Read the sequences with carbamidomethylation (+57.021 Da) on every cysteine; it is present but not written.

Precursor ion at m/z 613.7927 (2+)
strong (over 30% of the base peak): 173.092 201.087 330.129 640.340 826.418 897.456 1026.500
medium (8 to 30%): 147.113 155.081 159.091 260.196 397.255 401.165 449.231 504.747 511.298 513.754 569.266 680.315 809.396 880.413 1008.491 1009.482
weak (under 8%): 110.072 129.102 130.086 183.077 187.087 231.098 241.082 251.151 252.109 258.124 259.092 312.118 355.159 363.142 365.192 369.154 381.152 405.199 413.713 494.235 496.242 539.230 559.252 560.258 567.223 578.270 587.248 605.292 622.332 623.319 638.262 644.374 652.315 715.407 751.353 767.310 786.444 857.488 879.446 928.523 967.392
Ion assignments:
- y1, 147.113
- y2, 260.196
- y3, 397.255
- y4, 511.298
- y5, 640.340
- y6, 826.418
- y6^2+, 413.713
- y7, 897.456
- y7^2+, 449.231
- y8, 1026.500
- y8^2+, 513.754
- y9^2+, 578.270
- b2, 201.087
- b3, 330.129
- b4, 401.165
- b5, 587.248
- b8, 967.392
- y1-18, 129.102
- y1-17, 130.086
- y5-18, 622.332
- y5-17, 623.319
- y6-17, 809.396
- y6-17^2+, 405.199
- y7-18, 879.446
- y8-18, 1008.491
- y8-18^2+, 504.747
- y9-18^2+, 569.266
- b2-18, 183.077
- b3-18, 312.118
- a2, 173.092
- a5, 559.252
- internal EE-28, 231.098
- internal EE-18, 241.082
- internal HL, 251.151
- internal NH, 252.109
- internal AW, 258.124
- internal EE, 259.092
- internal ENH-18, 363.142
- internal NHL, 365.192
- internal ENH, 381.152
- internal ENHL, 494.235
- imm(H), 110.072
- imm(W), 159.091
Best hit: AEEAWENHLK (almost certain)
Chemical formula: C54H79N15O18
Precursor error: -1.6 ppm
Explained intensity: 84%

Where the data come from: The sample is from Homo sapiens. The data were collected using HCD fragmentation.